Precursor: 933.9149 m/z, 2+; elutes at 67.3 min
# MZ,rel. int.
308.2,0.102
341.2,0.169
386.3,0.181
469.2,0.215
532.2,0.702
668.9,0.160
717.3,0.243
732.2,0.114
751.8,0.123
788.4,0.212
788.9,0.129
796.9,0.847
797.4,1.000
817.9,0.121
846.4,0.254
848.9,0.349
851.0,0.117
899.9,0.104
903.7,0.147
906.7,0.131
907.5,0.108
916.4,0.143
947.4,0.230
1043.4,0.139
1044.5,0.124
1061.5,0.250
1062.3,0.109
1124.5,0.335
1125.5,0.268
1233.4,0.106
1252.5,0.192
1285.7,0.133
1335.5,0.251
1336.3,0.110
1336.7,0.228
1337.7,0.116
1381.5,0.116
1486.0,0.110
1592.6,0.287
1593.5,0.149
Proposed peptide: (fo)-FVPNEKYDEANPQC(cam)K
Probability correct: 0.85
Molecular formula: C81H119N21O28S; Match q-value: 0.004; Protein match: 60S ribosomal protein L18a (AB1Y20_003083, A0AB34JCL2); Taxon: Prymnesium parvum; Residues the ladder does not order: F1-V2, P3-N4, Y7-E9, A10-N11, P12-K15
Fragment matches:
469.2 → b4-17
532.2 → y4
717.3 → y6
797.4 → y13^2
846.4 → y7 or y14^2
1124.5 → y9
1125.5 → y9+i
1252.5 → y10
1335.5 → b11
1381.5 → y11
1592.6 → y13
1593.5 → y13+i

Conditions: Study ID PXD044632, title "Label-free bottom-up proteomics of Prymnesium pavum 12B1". Sample species: Prymnesium parvum. Recorded for this sample: strain: 12B1; material: lyophilized cell pellet; extract: tryptic peptides (urea/SDS lysate). The digesting enzyme was trypsin. The peptide ions were fragmented by CID; the mass spectrometer was Orbitrap Fusion. Fragment tolerance: 0.5 m/z.